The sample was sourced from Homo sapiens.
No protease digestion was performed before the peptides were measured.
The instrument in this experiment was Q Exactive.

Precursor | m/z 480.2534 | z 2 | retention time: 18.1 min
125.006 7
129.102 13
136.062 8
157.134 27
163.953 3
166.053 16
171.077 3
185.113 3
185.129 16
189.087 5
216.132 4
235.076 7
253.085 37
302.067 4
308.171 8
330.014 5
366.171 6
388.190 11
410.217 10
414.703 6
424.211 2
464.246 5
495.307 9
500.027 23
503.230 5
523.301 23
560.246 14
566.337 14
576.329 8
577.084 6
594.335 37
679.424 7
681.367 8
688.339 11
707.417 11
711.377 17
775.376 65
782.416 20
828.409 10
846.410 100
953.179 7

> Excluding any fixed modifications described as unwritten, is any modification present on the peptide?
Yes, the peptide has oxidation on M9.

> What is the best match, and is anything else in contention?
IASKGHISM(ox)
Chance of being right: 99%

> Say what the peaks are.
* 166.053 = y1
* 253.085 = y2
* 366.171 = y3
* 503.230 = y4
* 560.246 = y5
* 688.339 = y6
* 775.376 = y7
* 388.190 = y7(2+)
* 846.410 = y8
* 185.129 = b2
* 594.335 = b6
* 707.417 = b7
* 189.087 = y2-64
* 235.076 = y2-18
* 711.377 = y7-64
* 782.416 = y8-64
* 828.409 = y8-18
* 414.703 = y8-18(2+)
* 576.329 = b6-18
* 157.134 = a2
* 566.337 = a6
* 679.424 = a7
* 216.132 = internal-SK
* 308.171 = internal-GHI
* 410.217 = internal-SKGH

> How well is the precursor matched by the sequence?
The error is +1.7 ppm, given a calculated m/z of 480.2526.

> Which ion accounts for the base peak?
The signal at m/z 846.410 corresponds to y8, namely the last 8 residues (ASKGHISM), charge 1+.